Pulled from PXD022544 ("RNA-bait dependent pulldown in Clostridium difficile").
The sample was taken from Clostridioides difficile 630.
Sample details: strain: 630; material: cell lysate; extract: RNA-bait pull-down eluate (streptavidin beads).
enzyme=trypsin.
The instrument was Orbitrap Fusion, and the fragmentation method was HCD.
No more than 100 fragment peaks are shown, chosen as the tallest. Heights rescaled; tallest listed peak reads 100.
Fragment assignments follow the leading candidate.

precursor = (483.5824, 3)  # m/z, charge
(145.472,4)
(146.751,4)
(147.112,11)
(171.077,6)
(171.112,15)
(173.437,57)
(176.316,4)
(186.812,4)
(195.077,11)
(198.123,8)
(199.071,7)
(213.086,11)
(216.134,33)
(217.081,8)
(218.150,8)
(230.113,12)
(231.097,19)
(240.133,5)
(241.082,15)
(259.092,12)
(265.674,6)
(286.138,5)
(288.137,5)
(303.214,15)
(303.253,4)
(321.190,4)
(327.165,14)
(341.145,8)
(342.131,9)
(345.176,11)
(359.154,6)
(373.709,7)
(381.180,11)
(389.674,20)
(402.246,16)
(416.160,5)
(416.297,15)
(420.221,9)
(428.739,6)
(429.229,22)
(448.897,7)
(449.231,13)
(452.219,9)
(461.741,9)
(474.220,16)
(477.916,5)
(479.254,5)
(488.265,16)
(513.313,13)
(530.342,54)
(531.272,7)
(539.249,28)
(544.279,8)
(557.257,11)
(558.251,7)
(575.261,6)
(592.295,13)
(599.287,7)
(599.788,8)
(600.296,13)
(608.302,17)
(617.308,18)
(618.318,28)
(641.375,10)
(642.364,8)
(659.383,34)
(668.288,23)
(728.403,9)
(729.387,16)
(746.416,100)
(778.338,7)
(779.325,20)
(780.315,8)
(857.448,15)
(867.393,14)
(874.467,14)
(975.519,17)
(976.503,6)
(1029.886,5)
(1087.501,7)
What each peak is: 147.11 [y1] | 303.21 [y2] | 416.30 [y3] | 530.34 [y4] | 265.67 [y4 2+] | 659.38 [y5] | 746.42 [y6] | 373.71 [y6 2+] | 874.47 [y7] | 975.52 [y8] | 488.27 [y8 2+] | 617.31 [y10 2+] | 216.13 [b2] | 345.18 [b3] | 474.22 [b4] | 575.26 [b5] | 288.14 [b5 2+] | 513.31 [y4-NH3] | 641.38 [y5-H2O] | 642.36 [y5-NH3] | 321.19 [y5-H2O 2+] | 728.40 [y6-H2O] | 729.39 [y6-NH3] | 857.45 [y7-NH3] | 428.74 [y7-H2O 2+] | 429.23 [y7-NH3 2+] | 479.25 [y8-H2O 2+] | 544.28 [y9-NH3 2+] | 608.30 [y10-H2O 2+] | 198.12 [b2-H2O] | 327.17 [b3-H2O] | 557.26 [b5-H2O] | 199.07 [internal-SE-H2O] | 213.09 [internal-ET-H2O] | 217.08 [internal-SE] | 230.11 [internal-TQ] | 231.10 [internal-ET] | 241.08 [internal-EE-H2O] | 259.09 [internal-EE] | 341.15 [internal-ETQ-H2O] | 359.15 [internal-ETQ]
Peptide: SKEETQSENLRK - 99%
PTMs: none
Molecular formula: C58H101N19O24
Calculated monoisotopic mass: 1447.7267 Da
Error: -0.9 ppm
Explained intensity: 59%
Backbone bonds with an ion: 10 of 11
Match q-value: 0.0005
Source protein: GTP diphosphokinase (relA, Q183H8)
Protein positions: 112-123
Species: Clostridioides difficile
Order not shown by the fragments: S1-K2